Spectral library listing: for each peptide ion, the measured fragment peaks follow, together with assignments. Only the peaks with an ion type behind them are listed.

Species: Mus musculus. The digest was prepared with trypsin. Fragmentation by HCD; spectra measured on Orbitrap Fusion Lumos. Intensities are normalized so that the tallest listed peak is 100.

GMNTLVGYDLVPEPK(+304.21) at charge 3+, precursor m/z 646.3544
136.076 29 imm Y
161.074 3 a_2
189.069 3 b_2
198.087 3 internal NT-18
199.108 25 internal PE-28
209.092 2 internal PE-18
216.098 4 internal NT
227.103 26 internal PE
229.118 3 internal DL
274.690 28 y_2^2
305.215 6 tag ion
336.119 10 internal GYD
378.733 2 y_4-18^2
386.150 3 b_4-18
387.739 5 y_4^2
404.159 4 b_4
435.187 3 internal VGYD
449.204 4 internal GYDL
451.320 24 y_1
489.249 2 a_5
499.234 4 b_5-18
517.245 2 b_5
548.373 100 y_2
598.305 3 b_6-18
659.408 2 y_3-18
677.418 2 y_3
774.469 30 y_4
Posterior probability: 99%

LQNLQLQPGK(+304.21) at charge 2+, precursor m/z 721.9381
101.071 3 imm Q
200.139 5 internal NL-28
214.155 3 a_2
225.123 6 b_2-17
228.134 5 internal NL
242.150 23 b_2
243.109 4 internal QN
305.214 4 tag ion
339.166 10 b_3-17
355.235 3 internal LQL
356.193 26 b_3
441.282 5 a_4
451.320 15 y_1
452.252 2 b_4-17
469.277 10 b_4
508.342 7 y_2
580.310 7 b_5-17
597.335 5 b_5
605.394 100 y_3
710.418 2 b_6
715.444 7 y_4-18
716.425 17 y_4-17
733.454 6 y_4
821.454 2 b_7-17
846.539 11 y_5
957.567 3 y_6-17
Posterior probability: 99%